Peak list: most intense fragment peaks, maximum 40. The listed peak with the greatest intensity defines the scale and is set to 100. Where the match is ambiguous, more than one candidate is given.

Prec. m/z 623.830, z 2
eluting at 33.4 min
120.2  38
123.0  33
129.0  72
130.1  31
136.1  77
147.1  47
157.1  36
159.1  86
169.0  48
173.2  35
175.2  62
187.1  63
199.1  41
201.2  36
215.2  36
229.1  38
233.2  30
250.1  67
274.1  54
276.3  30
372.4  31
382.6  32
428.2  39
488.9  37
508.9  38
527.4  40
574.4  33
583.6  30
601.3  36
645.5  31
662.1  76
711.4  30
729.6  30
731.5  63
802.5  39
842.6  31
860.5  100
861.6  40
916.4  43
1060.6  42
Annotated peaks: {"y1 +K": 147.1, "y7": 731.5, "y8 +E": 860.5, "y10 +SI": 1060.6, "b2 +GE": 187.1, "b3 +S": 274.1, "b9": 916.4, "b2-H2O": 169.0, "a2": 159.1, "y8 13C": 861.6}
Best hit: GESIEEITGAIK
Conf.: very high, 99%
PTMs: none; Elemental formula: C53H91N13O21; Theoretical neutral mass: 1245.6452 Da; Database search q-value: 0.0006; From protein: Anthranilate phosphoribosyltransferase (trpD, P57367); Location: 47-58; Observed mass: 1245.645 Da; Order taken from the database: G1-E2, E6-G9, A10-I11

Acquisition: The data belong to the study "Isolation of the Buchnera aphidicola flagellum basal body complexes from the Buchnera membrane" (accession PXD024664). The analysed material came from Buchnera aphidicola str. APS (Acyrthosiphon pisum). Enzyme: trypsin. The experiment used Orbitrap Fusion as its mass spectrometer. The fragment scans are low resolution (about ±0.5 m/z).